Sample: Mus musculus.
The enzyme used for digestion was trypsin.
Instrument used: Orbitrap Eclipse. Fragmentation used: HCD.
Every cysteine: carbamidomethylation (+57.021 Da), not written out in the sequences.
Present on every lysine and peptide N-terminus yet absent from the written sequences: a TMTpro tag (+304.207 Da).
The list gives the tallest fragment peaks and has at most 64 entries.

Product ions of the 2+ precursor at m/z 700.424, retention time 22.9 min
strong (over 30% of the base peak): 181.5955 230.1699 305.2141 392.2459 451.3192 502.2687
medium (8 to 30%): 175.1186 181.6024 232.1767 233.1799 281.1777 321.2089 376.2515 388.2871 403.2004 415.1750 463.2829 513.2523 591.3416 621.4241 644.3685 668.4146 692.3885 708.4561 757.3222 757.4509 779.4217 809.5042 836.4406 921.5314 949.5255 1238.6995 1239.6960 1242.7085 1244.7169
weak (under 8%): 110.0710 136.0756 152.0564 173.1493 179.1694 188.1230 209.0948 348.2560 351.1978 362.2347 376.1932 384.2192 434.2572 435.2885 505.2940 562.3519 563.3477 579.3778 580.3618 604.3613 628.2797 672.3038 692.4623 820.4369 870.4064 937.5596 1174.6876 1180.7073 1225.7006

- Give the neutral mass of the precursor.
  The neutral mass is 1398.833 Da, from (m/z − 1.00728) × 2.

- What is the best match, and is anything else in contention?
  SAQTSGLK
Conf.: 99%
Alternatives: none found

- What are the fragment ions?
  m/z 451.3192: y(1)
m/z 621.4241: y(3)
m/z 708.4561: y(4)
m/z 809.5042: y(5)
m/z 937.5596: y(6)
m/z 392.2459: b(1)
m/z 463.2829: b(2)
m/z 591.3416: b(3)
m/z 692.3885: b(4)
m/z 779.4217: b(5)
m/z 836.4406: b(6)
m/z 949.5255: b(7)
m/z 435.2885: a(2)
m/z 563.3477: a(3)
m/z 921.5314: a(7)
m/z 305.2141: intact tag